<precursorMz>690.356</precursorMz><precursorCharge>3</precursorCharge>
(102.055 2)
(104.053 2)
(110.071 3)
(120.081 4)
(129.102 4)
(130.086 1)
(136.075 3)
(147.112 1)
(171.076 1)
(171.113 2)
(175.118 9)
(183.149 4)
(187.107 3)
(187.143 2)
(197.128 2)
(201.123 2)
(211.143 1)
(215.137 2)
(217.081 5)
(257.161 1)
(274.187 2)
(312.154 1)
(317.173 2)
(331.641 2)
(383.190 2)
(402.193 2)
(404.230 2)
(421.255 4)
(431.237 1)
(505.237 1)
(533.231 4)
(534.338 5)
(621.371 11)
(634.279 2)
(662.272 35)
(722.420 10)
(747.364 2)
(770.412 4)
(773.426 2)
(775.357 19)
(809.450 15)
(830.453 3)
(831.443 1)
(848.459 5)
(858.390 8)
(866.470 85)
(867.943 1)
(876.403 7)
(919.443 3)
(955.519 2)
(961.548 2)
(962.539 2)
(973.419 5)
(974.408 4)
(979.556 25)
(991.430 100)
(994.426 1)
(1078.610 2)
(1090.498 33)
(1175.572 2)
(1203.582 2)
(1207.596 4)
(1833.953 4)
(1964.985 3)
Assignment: RMNMEITDVLGSTSLFVR
Probability: 99%
Modifications: none
Chemical formula: C88H149N25O28S2
Intensity explained: 86%
From protein: Titin (Ttn, A2ASS6)
Residues: 29791-29808
Precursor neutral mass: 2068.046 Da
Fragment annotation: 991.430: b8+; 866.470: y8+; 662.272: b5+; 1090.498: b9+; 979.556: y9+; 775.357: b6+; 809.450: y7+; 621.371: y5+; 722.420: y6+; 175.118: y1+; 858.390: b7-H2O+; 876.403: b7+; 217.081: internal-TD; 848.459: y8-H2O+; 534.338: y4+; 973.419: b8-H2O+; 533.231: b4+; 120.081: imm. F; 421.255: y3+; 974.408: b8-NH3+; 961.548: y9-H2O+; 274.187: y2+; 102.055: imm. E; 1203.582: b10+; 331.641: b5++; 402.193: b3+; 747.364: a6+; 104.053: imm. M; 404.230: y3-NH3+; 634.279: a5+; 171.113: internal-LG; 201.123: internal-SL; 257.161: y2-NH3+; 505.237: a4+
Another precursor seems to contribute: LTPIGDPTMVVEWLHDGKPLEAANR, 4+, precursor 690.61. Ions: 215.137: b2+; 431.237: y4+; 770.412: y7+; 1833.953: y16+; 1964.985: y17+

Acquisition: Taxon: Mus musculus. The sample: material: heart. Peptides were produced with trypsin as the protease. The experiment used Q Exactive as its mass spectrometer.